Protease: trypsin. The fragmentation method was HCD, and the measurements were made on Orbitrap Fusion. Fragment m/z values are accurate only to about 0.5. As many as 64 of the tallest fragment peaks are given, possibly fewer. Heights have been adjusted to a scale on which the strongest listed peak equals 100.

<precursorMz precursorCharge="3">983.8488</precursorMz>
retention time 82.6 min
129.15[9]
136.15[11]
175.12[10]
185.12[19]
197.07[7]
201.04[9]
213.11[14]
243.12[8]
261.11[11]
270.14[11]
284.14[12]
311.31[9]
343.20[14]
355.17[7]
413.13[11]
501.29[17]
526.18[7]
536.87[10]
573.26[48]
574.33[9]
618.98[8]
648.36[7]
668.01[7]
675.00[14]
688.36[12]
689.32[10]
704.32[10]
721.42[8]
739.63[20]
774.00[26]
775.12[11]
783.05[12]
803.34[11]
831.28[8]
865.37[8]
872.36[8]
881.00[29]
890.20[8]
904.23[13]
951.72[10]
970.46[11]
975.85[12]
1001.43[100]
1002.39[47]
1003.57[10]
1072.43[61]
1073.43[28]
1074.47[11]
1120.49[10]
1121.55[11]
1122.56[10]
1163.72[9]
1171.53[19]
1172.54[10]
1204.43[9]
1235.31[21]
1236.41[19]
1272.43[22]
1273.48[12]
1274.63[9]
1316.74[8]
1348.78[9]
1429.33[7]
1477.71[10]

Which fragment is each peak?
175.12 y1 +R | 573.26 y5 | 688.36 y6 +D | 803.34 y7 +D | 904.23 y8 +T | 1001.43 y9 +P | 501.29 y9++ | 1072.43 y10 +A | 536.87 y10++ | 1171.53 y11 +V | 1272.43 y12 +T | 213.11 b2 +VI | 270.14 b3 +G | 1121.55 b10 | 1348.78 b12 +NI | 675.00 b12++ | 1477.71 b13 +E | 739.63 b13++ | 783.05 b14++ +S | 890.20 b16++ +LT | 774.00 b14-H2O++ | 881.00 b16-H2O++ | 185.12 a2 | 355.17 a4 | 136.15 imm Y | 574.33 y5 isotope | 1002.39 y9 isotope | 1073.43 y10 isotope | 1122.56 b10 isotope | 1172.54 y11 isotope | 1273.48 y12 isotope

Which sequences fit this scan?
VIGLFSQRGYNIESLTVAPTDDPTLSR, 99%

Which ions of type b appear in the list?
b2, b3, b10, b12, b13, b14 and b16.

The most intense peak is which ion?
m/z 1001.43 corresponds to y9, i.e. the last 9 residues (PTDDPTLSR), charge 1+.

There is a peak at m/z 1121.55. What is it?
What appears at m/z 1121.55 is b10, namely the first 10 residues (VIGLFSQRGY), charge 1+.

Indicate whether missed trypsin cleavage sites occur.
n = 1; after R8.